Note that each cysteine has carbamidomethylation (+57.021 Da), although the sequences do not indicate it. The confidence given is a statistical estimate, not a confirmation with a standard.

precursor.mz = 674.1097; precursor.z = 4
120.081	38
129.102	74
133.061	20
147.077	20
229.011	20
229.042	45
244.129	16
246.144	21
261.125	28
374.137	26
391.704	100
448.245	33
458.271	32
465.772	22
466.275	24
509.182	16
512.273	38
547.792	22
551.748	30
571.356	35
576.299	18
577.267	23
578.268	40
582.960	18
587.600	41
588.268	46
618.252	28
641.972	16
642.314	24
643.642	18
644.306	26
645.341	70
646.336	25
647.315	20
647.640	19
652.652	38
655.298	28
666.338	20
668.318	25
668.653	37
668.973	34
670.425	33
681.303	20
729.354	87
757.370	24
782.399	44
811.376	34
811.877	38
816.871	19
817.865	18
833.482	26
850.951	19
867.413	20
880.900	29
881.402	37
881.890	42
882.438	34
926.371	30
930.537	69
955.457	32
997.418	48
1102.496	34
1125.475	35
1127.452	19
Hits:
  KKM(ox)NLGVGAYRDDNGKPYVLPSVR, 90%
PTMs: oxidation on M3 | Molecular formula: C118H193N35O35S | Calculated monoisotopic mass: 2692.4119 Da | Explained intensity: 18% | Backbone bonds with an ion: 6 of 23 | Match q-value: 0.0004 | Observed mass: 2692.410 Da | Residues whose order the peaks leave open: M3-K16, P21-R24
Assignments:
129.102 → b2 2+
930.537 → y8
571.356 → y5
882.438 → b16 2+
670.425 → y6
458.271 → y4
833.482 → y7
466.275 → y8 2+ isotope
465.772 → y8 2+
666.338 → b12-H2O 2+

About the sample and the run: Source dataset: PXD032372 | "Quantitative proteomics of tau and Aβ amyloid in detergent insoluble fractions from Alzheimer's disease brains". Species of origin: Homo sapiens. Sample details: material: frontal cortex; clinical group: Alzheimer's disease. Protease used: Lys-N. Instrument: Orbitrap Eclipse (fragmentation by HCD).